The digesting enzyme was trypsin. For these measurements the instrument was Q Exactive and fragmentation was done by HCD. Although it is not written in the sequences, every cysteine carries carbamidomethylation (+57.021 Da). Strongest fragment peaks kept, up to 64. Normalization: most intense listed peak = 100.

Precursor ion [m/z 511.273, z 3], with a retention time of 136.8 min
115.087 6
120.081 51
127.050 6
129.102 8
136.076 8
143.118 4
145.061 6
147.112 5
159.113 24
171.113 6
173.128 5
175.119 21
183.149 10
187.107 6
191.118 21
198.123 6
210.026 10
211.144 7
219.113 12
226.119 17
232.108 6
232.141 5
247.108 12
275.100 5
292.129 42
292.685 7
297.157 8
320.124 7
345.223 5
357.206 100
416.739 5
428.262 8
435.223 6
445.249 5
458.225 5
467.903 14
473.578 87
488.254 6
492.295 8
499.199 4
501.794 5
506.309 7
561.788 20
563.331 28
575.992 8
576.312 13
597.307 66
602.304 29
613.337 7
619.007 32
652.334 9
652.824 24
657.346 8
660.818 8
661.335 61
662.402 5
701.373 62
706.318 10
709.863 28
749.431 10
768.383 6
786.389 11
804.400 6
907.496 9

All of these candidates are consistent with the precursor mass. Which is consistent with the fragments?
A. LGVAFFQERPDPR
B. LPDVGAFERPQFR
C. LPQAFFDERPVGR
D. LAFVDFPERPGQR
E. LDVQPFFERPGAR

Pick C, LPQAFFDERPVGR.

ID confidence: very strong, 99%
Fragment assignments: immonium F at 120.08; y1 at 175.12; a2 at 183.15; int(AF-CO) at 191.12; int(PQ-CO) at 198.12; b2 at 211.14; int(AF) at 219.11; int(PQ) at 226.12; y2 at 232.14; y5++ at 292.69; int(PQA) at 297.16; y6++ at 357.21; y4 at 428.26; y12+++ at 473.58; y8++ at 488.25; y9++ at 561.79; y10++ at 597.31; y11-H2O++ at 652.33; y11-NH3++ at 652.82; y11++ at 661.34; int(PQAFFD) at 706.32; y12++ at 709.86